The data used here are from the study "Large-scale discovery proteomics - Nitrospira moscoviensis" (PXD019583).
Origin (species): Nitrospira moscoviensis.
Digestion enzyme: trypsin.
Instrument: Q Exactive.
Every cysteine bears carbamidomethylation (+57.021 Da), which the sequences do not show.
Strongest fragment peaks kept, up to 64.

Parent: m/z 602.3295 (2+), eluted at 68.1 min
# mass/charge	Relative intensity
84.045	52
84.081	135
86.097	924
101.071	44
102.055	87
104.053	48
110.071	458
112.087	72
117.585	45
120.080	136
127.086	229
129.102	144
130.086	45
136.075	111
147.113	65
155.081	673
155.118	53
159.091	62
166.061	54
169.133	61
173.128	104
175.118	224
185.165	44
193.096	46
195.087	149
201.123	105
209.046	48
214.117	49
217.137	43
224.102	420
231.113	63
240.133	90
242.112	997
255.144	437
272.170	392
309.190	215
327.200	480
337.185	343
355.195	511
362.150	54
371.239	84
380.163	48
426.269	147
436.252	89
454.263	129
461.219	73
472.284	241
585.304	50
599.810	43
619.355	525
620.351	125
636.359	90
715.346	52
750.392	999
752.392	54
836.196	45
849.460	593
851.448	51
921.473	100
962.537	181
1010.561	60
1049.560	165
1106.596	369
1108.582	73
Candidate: PGSLVMFTVPR, very strong, 99%
Mods: none | Elemental formula: C55H90N14O14S | Calculated monoisotopic mass: 1202.6482 Da | Precursor mass error: -3.1 ppm | Explained intensity: 77% | Bonds covered: 10 of 10 | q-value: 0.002 | Protein's organism: Nitrospira moscoviensis
Matched peaks: 175.118 -> y1, 272.170 -> y2, 371.239 -> y3, 472.284 -> y4, 619.355 -> y5, 750.392 -> y6, 849.460 -> y7, 962.537 -> y8, 1106.596 -> y10, 155.081 -> b2, 242.112 -> b3, 355.195 -> b4, 454.263 -> b5, 585.304 -> b6, 255.144 -> y2-NH3, 224.102 -> b3-H2O, 337.185 -> b4-H2O, 436.252 -> b5-H2O, 127.086 -> a2, 214.117 -> a3, 327.200 -> a4, 426.269 -> a5, 173.128 -> int(SL-CO), 201.123 -> int(SL), 231.113 -> int(VM), 362.150 -> int(MFT-H2O), 380.163 -> int(MFT), 86.097 -> L/I immonium, 104.053 -> M immonium, 112.087 -> R-NH3 immonium, 120.080 -> F immonium